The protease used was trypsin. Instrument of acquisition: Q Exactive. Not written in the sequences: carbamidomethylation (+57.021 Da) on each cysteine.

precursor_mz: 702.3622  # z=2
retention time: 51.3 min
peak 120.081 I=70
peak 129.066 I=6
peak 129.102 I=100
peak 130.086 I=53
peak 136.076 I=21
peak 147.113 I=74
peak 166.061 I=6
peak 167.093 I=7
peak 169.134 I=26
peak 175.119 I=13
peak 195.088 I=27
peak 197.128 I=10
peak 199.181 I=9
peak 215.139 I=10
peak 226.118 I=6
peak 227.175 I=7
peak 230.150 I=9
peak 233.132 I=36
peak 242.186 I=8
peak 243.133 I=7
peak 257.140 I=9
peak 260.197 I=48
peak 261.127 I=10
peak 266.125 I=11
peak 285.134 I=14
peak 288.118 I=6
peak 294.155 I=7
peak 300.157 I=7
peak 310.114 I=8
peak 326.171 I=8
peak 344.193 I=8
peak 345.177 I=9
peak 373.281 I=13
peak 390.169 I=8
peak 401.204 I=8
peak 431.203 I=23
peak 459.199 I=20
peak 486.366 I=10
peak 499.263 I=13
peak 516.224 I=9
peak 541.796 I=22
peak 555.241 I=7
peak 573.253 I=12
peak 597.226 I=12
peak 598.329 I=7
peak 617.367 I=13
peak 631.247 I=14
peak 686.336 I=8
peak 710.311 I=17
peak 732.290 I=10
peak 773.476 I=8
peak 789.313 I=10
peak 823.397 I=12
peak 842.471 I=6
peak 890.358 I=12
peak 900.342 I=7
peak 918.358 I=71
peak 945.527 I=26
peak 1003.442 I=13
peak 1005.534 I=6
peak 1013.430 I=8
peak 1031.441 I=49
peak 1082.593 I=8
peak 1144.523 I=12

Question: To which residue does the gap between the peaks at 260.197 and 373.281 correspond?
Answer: The match is leucine or isoleucine (L/I): gap 113.084, residue mass 113.084.

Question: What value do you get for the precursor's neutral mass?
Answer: Result 1402.710 Da; calc: (m/z − 1.00728) × 2.

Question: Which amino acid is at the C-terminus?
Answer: K = lysine.

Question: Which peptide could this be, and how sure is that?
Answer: SSFHGDTGELLLK - 99%

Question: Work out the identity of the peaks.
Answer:
120.081: imm. F
129.102: y1-H2O
130.086: y1-NH3
147.113: y1
167.093: int HG-CO
195.088: int HG
199.181: int LL-CO
215.139: int EL-CO
227.175: int LL
242.186: y2-H2O
243.133: int EL
257.140: int FH-CO
260.197: y2
285.134: int FH
288.118: int TGE
300.157: int GEL
310.114: int HGD
373.281: y3
401.204: int TGEL
431.203: a4
459.199: b4
486.366: y4
516.224: b5
541.796: y10 2+
631.247: b6
732.290: b7
773.476: y7
789.313: b8
890.358: a9
900.342: b9-H2O
918.358: b9
945.527: y9
1003.442: a10
1013.430: b10-H2O
1031.441: b10
1082.593: y10
1144.523: b11

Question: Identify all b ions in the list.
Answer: b4, b5, b6, b7, b8, b9, b10 and b11.